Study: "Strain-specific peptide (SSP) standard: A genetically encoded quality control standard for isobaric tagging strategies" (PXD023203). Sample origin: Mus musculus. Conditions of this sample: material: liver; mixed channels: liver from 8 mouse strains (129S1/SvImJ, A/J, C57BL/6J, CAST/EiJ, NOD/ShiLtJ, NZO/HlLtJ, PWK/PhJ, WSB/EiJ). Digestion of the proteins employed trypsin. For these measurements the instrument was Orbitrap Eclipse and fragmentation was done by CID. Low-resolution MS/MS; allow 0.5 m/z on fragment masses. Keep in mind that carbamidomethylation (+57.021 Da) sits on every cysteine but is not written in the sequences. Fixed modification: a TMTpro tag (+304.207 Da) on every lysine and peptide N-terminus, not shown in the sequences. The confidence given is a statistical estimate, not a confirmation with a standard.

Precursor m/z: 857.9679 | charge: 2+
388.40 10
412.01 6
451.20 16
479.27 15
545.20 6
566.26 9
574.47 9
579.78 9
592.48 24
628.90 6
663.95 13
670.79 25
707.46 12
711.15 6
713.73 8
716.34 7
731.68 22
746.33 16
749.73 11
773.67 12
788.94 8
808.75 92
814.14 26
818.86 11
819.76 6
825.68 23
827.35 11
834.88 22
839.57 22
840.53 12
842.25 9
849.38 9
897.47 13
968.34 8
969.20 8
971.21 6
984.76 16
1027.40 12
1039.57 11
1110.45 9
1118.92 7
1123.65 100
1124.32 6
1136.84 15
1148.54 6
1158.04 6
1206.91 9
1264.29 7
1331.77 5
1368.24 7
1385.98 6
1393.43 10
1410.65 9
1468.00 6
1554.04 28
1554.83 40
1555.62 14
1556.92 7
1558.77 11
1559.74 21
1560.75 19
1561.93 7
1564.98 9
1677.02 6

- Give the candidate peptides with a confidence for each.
  SSLPECSAQK - highly likely

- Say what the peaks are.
  897.47 (y5); 1123.65 (y7); 479.27 (b2); 592.48 (b3); 574.47 (b3-H2O); 451.20 (y1 or a2)

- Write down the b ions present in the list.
  b2 and b3.